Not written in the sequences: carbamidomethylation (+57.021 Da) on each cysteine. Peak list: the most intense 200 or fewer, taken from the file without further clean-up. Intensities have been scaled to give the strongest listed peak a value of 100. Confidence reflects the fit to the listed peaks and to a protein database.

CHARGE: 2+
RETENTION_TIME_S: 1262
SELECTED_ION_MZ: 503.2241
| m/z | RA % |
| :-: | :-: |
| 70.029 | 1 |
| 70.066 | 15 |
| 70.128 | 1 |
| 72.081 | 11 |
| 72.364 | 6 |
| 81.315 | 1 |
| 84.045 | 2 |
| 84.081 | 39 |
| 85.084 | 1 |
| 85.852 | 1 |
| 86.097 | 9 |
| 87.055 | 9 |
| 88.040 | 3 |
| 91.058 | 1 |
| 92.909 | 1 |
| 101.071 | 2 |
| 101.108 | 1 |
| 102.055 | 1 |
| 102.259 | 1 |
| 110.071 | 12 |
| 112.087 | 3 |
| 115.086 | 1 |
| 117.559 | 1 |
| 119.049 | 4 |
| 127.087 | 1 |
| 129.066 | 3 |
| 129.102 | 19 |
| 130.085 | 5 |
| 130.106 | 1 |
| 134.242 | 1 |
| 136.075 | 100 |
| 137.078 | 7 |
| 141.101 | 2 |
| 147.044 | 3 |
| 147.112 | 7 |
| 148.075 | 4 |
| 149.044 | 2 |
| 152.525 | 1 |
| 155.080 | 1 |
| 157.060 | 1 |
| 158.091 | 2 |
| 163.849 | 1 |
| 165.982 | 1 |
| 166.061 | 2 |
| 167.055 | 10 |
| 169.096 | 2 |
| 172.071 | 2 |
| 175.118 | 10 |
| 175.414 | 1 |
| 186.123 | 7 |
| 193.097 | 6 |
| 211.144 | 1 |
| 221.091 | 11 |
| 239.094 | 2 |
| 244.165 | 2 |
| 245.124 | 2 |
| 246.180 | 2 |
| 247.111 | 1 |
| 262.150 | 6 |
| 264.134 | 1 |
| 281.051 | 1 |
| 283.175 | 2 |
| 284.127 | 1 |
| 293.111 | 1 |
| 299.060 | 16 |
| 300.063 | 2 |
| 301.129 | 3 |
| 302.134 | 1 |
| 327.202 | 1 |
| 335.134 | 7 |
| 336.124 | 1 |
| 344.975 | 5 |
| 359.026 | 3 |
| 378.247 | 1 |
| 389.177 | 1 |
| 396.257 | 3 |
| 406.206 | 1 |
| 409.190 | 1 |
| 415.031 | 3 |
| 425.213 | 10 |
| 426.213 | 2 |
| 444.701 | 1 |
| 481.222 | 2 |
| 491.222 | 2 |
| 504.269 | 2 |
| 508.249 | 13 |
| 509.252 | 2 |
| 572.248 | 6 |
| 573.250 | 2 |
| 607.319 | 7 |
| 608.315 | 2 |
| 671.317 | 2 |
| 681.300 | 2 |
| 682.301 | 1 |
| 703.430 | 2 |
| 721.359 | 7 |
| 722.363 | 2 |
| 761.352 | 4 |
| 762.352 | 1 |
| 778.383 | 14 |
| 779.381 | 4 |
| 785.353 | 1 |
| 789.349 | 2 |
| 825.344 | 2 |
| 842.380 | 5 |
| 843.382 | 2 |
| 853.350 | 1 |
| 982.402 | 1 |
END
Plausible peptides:
1) YGNVM[Oxidation]YSR (0.99)
Mods: oxidation on M5
Monoisotopic mass: 1004.4386 Da
Mass error: -4.9 ppm
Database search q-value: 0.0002
Organism: Nitrospira moscoviensis
Measured neutral mass: 1004.434 Da
Interpreted peaks: V immonium = 72.08, N immonium = 87.06, R-NH3 immonium = 112.09, Y immonium = 136.08, Y immonium iso1 = 137.08, y1-NH3+ = 158.09, y1+ = 175.12, a2+ = 193.10, b2+ = 221.09, y2-NH3+ = 245.12, y2+ = 262.15, b3+ = 335.13, y3+ = 425.21, y3+ iso1 = 426.21, y4-CH4SO+ = 508.25, y4-CH4SO+ iso1 = 509.25, y4+ = 572.25, y4+ iso1 = 573.25, y5-CH4SO+ = 607.32, y5+ = 671.32, y6-CH4SO+ = 721.36, y6-CH4SO+ iso1 = 722.36, y7-CH4SO+ = 778.38, y7-CH4SO+ iso1 = 779.38, y6+ = 785.35, y7+ = 842.38, y7+ iso1 = 843.38

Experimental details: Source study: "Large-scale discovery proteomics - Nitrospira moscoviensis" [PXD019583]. The sample was obtained from Nitrospira moscoviensis. Experimental condition: run type: fraction series; strain: M-1; genome: NZ_CP011801.1; material: cells; medium: NOB mineral salts medium with nitrite; setting: membrane bioreactor, steady state; extract: soluble protein fraction, high pH reversed-phase fractionated; fraction: high pH fraction 3. Digestion was done with trypsin. MS used: Q Exactive.